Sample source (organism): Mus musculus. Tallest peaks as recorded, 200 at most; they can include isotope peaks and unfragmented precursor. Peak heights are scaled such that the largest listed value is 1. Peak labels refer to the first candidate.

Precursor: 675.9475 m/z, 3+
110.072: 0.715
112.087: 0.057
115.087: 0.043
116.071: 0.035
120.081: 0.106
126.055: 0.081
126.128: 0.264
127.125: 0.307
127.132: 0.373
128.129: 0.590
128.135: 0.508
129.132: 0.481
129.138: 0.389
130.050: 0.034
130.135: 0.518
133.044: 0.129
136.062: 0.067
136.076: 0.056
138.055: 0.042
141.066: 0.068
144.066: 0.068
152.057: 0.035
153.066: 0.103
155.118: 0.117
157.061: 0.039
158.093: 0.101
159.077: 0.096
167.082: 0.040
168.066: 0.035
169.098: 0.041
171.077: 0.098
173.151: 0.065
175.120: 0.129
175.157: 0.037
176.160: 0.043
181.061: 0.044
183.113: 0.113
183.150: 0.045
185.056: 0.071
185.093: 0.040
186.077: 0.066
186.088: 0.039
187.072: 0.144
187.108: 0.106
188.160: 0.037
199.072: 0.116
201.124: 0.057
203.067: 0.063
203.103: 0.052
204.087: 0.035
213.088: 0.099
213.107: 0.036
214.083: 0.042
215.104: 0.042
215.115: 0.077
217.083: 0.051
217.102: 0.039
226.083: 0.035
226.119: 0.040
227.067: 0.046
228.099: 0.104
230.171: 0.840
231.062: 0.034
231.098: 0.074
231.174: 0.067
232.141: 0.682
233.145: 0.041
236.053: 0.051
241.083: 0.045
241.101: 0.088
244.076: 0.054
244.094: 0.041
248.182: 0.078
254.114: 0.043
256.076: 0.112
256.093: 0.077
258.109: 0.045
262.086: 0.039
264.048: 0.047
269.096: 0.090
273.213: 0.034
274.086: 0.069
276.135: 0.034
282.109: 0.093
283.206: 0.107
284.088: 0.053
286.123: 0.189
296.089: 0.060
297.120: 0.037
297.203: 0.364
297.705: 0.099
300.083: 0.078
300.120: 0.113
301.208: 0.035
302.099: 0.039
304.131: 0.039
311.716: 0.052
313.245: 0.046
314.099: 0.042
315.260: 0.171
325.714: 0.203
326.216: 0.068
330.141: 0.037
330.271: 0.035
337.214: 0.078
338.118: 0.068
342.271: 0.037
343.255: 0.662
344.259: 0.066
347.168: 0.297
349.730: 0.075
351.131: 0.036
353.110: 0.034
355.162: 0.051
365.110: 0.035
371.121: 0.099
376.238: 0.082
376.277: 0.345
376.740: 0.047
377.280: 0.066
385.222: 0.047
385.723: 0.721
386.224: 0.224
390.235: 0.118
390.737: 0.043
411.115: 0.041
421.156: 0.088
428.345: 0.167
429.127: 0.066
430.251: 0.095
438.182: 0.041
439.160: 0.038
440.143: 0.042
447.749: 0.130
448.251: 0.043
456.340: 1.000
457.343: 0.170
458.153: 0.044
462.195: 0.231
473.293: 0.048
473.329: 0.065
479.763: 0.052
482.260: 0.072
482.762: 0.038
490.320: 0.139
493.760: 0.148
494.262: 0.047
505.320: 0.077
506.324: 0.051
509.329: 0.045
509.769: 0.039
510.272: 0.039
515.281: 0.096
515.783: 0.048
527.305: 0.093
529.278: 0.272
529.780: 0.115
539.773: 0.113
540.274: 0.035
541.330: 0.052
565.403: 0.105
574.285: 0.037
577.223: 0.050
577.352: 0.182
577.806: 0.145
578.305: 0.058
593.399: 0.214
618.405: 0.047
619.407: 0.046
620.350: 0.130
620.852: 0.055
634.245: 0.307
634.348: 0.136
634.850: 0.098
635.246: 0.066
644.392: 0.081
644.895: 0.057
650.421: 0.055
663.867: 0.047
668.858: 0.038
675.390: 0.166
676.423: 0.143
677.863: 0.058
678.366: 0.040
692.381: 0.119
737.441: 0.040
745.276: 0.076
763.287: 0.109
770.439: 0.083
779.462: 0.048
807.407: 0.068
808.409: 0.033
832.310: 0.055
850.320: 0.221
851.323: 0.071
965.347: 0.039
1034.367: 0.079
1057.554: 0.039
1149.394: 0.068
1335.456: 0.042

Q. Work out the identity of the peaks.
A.
175.120  y1 +R
232.141  y2 +G
347.168  y3 +D
462.195  y4 +D
577.223  y5 +D
634.245  y6 +G
763.287  y7 +E
850.320  y8 +S
965.347  y9 +D
343.255  b1 +[+229.1629]-L
456.340  b2 +I
593.399  b3 +H
297.203  b3^2
650.421  b4 +G
325.714  b4^2
779.462  b5 +E
390.235  b5^2
447.749  b6^2 +D
158.093  y1-NH3
215.115  y2-NH3
330.141  y3-NH3
745.276  y7-H2O
832.310  y8-H2O
1034.367  y10-H3PO4
1149.394  y11-H3PO4
1335.456  y13-H3PO4
482.260  b7-H3PO4^2
539.773  b8-H3PO4^2
315.260  a1
428.345  a2
565.403  a3
159.077  GE-CO internal
185.056  DS-H2O internal
187.072  GE internal
199.072  SE-H2O internal
203.067  DS internal
217.083  SE internal
231.062  DD internal
284.088  GED-H2O internal
302.099  GED internal
439.160  HGED internal
110.072  imm H
112.087  imm R-NH3
230.171  whole tag
126.128  tag reporter
127.125  tag reporter
127.132  tag reporter
128.129  tag reporter
128.135  tag reporter
129.132  tag reporter
129.138  tag reporter
130.135  tag reporter
231.174  whole tag 13C
233.145  y2 13C
297.705  b3^2 13C
326.216  b4^2 13C
344.259  b1 13C
390.737  b5^2 13C
448.251  b6^2 13C
457.343  b2 13C
482.762  b7-H3PO4^2 13C
540.274  b8-H3PO4^2 13C
635.246  y6 13C
851.323  y8 13C

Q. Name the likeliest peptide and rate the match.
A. {"[+229.1629]-LIHGEDS[+79.9663]DSEGDDDGR": "98%"}

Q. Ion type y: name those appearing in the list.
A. y1, y2, y3, y4, y5, y6, y7, y8 and y9.

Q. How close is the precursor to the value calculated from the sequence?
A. The theoretical value, m/z 675.9461, yields a relative error of +2.1 ppm.